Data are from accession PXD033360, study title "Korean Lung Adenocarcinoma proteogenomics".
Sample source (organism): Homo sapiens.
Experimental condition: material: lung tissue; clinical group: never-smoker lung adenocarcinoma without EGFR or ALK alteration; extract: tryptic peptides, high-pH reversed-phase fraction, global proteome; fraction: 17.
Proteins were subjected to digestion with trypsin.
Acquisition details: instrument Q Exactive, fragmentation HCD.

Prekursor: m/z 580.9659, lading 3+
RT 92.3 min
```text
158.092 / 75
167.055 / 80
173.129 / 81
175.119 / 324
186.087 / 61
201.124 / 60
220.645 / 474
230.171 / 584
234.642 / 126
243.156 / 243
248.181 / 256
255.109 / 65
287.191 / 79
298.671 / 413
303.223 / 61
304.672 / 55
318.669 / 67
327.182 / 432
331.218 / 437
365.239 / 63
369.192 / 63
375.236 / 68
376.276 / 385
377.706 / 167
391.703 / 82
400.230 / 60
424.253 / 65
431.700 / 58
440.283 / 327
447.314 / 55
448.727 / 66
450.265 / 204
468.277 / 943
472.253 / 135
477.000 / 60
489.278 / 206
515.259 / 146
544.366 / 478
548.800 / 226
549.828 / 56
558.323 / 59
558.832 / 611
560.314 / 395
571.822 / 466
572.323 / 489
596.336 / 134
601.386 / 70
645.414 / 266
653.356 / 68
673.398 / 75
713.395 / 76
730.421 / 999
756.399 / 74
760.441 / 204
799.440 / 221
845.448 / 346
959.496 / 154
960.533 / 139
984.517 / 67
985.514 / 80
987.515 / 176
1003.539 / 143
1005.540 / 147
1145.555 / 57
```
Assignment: [TMT6plex]-THQGENN[Deamidated]GLANSIR - 99%
Mods: a TMT 6/10/11-plex tag on the N-terminus and deamidation on N7
Precursor error: +0.3 ppm
Species: Homo sapiens
Measured neutral mass: 1739.876 Da
Interpreted peaks:
```text
158.092 / 75 "y1-NH3"
167.055 / 80 "unassigned"
173.129 / 81 "internal-SI-CO"
175.119 / 324 "y1"
186.087 / 61 "internal-QG"
201.124 / 60 "internal-SI"
220.645 / 474 "unassigned"
230.171 / 584 "cleaved tag"
234.642 / 126 "b2^2"
243.156 / 243 "unassigned"
248.181 / 256 "unassigned"
255.109 / 65 "unassigned"
287.191 / 79 "unassigned"
298.671 / 413 "b3^2"
303.223 / 61 "a1"
304.672 / 55 "unassigned"
318.669 / 67 "b4-NH3^2"
327.182 / 432 "b4^2"
331.218 / 437 "b1"
365.239 / 63 "unassigned"
369.192 / 63 "unassigned"
375.236 / 68 "y3"
376.276 / 385 "unassigned"
377.706 / 167 "unassigned"
391.703 / 82 "b5^2"
400.230 / 60 "unassigned"
424.253 / 65 "unassigned"
431.700 / 58 "unassigned"
440.283 / 327 "a2"
447.314 / 55 "unassigned"
448.727 / 66 "b6^2"
450.265 / 204 "b2-H2O"
468.277 / 943 "b2"
472.253 / 135 "y4-NH3"
477.000 / 60 "unassigned"
489.278 / 206 "y4"
515.259 / 146 "unassigned"
544.366 / 478 "unassigned"
548.800 / 226 "unassigned"
549.828 / 56 "unassigned"
558.323 / 59 "unassigned"
558.832 / 611 "unassigned"
560.314 / 395 "y5"
571.822 / 466 "unassigned"
572.323 / 489 "unassigned"
596.336 / 134 "b3"
601.386 / 70 "unassigned"
645.414 / 266 "unassigned"
653.356 / 68 "b4"
673.398 / 75 "y6"
713.395 / 76 "y7-NH3"
730.421 / 999 "y7"
756.399 / 74 "unassigned"
760.441 / 204 "unassigned"
799.440 / 221 "unassigned"
845.448 / 346 "y8"
959.496 / 154 "y9"
960.533 / 139 "unassigned"
984.517 / 67 "unassigned"
985.514 / 80 "unassigned"
987.515 / 176 "unassigned"
1003.539 / 143 "unassigned"
1005.540 / 147 "unassigned"
1145.555 / 57 "y11"
```